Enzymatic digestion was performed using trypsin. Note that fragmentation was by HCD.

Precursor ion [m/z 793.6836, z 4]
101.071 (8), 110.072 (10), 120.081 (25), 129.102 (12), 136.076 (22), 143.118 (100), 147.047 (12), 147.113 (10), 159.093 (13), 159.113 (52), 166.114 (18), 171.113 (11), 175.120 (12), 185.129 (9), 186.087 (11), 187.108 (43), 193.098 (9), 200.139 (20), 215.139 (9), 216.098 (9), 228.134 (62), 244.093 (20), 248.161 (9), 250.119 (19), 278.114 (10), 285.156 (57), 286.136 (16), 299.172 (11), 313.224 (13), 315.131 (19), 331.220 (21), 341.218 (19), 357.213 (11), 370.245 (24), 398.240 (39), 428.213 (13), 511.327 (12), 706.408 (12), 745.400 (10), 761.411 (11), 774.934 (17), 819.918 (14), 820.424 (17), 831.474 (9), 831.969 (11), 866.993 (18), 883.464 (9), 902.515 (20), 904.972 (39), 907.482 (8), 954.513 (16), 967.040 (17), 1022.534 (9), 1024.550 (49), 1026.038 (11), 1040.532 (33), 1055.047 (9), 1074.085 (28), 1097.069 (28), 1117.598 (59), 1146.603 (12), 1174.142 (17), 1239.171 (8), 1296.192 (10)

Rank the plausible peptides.
#1 (cam)-IGGILANELSVDEAALHAAVIAINEAIDRR | 90%

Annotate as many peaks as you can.
143.118,a1
228.134,b2
1117.598,y21(2+)
285.156,b3
159.113,int(SV-CO)
1024.550,y19(2+)
187.108,int(SV)
398.240,b4
1074.085,y20(2+)
370.245,a4
331.220,y2
244.093,int(NE)
200.139,a2
902.515,y17(2+)
315.131,int(ANE)
341.218,int(GGIL)
166.114,y2(2+)
866.993,y16(2+)
774.934,y14(2+)
1174.142,y22(2+)
967.040,y18(2+)
428.213,int(LANE)
511.327,b5
706.408,y13(2+)
175.120,y1
171.113,b1
831.969,y15(2+)+i
299.172,int(LAN)
186.087,int(AN)
745.400,y21(3+)
110.072,Imm-H
831.474,y15(2+)
185.129,int(LA)
216.098,int(NE-CO)
907.482,b18-H2O(2+)

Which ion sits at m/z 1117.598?
m/z 1117.598: y21(2+), the last 21 residues (SVDEAALHAAVIAINEAIDRR), charge 2+.

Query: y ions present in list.
y1, y2, y13, y14, y15, y16, y17, y18, y19, y20, y21 and y22.

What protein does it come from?
Ras GTPase-activating-like protein IQGAP1 (IQGAP1, P46940, Homo sapiens), residues 202 to 231; the same sequence is also encoded elsewhere (other genes: 2).

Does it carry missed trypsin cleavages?
1; cleavage was missed after R29.